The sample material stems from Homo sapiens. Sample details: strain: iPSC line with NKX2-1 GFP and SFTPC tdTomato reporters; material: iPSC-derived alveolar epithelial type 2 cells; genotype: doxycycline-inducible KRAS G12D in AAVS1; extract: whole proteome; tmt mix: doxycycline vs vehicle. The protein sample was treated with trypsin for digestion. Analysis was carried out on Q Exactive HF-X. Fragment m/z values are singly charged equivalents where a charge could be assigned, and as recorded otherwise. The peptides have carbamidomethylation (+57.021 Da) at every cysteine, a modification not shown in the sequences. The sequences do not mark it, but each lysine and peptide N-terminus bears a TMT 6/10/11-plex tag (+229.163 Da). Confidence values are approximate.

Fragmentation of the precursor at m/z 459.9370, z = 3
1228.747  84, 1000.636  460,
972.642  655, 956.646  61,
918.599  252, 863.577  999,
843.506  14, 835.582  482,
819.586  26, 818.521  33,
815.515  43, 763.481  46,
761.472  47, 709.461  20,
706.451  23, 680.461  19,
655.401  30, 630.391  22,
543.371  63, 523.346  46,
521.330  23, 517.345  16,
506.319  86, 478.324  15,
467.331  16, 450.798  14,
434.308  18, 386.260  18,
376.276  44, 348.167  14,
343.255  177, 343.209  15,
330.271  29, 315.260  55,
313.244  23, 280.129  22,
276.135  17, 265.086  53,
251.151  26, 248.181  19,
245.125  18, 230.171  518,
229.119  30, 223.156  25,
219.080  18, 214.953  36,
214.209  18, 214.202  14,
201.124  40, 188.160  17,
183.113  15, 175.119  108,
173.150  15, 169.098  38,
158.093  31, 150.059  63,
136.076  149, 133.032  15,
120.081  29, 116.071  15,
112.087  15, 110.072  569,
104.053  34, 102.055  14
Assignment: LYKHLDM
Posterior probability: 0.98
Other candidates: -
Modified residues: only the fixed ones | Chemical formula: C58[13C]8H106N12[15N]2O15S | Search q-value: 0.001 | Protein: Large subunit GTPase 1 homolog (LSG1, Q9H089) | Protein positions: 652-658 | Taxon: Homo sapiens
Labelled peaks:
104.053  M immonium
110.072  H immonium
136.076  Y immonium
150.059  y1
201.124  internal LD-CO
223.156  internal HL-CO
229.119  internal LD
230.171  cleaved tag
251.151  internal HL
265.086  y2
315.260  a1
343.255  b1
478.324  a2
506.319  b2
521.330  internal YK
835.582  a3
863.577  b3
972.642  a4
1000.636  b4
1228.747  b6